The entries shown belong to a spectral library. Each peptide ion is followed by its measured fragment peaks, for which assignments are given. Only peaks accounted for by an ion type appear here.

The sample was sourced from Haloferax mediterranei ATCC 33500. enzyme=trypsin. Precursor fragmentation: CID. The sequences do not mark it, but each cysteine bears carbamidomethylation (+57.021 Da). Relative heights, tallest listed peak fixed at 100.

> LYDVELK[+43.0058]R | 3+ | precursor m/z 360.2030
948.478, 7% [y7-NH3+]
459.302, 16% [y3+]
392.182, 17% [b3+]
346.217, 21% [y2+]
329.194, 15% [y2-NH3+]
279.098, 8% [int YD]
277.154, 11% [b2+]
249.159, 32% [a2+]
230.155, 8% [y3++]
229.118, 11% [int VE]
201.123, 50% [int VE-CO]
175.118, 7% [y1+]
136.074, 10% [imm. Y]
102.054, 29% [imm. E]
88.038, 9% [imm. D]
86.095, 100% [imm. L/I]
72.080, 35% [imm. V]
Estimated confidence: 90%